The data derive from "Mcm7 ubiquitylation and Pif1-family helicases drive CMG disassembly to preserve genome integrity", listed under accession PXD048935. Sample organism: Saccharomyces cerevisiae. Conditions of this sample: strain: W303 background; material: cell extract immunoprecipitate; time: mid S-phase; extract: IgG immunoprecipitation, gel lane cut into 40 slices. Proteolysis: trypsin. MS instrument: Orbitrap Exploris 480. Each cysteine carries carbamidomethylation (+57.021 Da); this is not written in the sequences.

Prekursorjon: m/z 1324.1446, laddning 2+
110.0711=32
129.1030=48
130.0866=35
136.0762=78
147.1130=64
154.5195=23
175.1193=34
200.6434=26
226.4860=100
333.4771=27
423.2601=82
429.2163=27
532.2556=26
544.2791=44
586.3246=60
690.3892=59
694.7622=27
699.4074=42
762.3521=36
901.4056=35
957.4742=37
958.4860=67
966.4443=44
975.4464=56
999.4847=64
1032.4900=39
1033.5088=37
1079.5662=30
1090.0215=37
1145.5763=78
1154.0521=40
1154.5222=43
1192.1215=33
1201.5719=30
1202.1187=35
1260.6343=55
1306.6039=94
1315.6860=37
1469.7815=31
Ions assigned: y1-H2O (129.1030) | y1-NH3 (130.0866) | imm. Y (136.0762) | y1 (147.1130) | y3 (423.2601) | y4 (586.3246) | y5 (699.4074) | b15-H2O^2 (901.4056) | b8 (1032.4900) | b9 (1145.5763)
Sequence: ILDEREEFINNTTDEELYYIK
Est. probability: 0.90
Elemental formula: C118H179N27O42; Calculated monoisotopic mass: 2646.2701 Da; Matched intensity: 31%; Bonds covered: 6 of 20; Taxon: Saccharomyces cerevisiae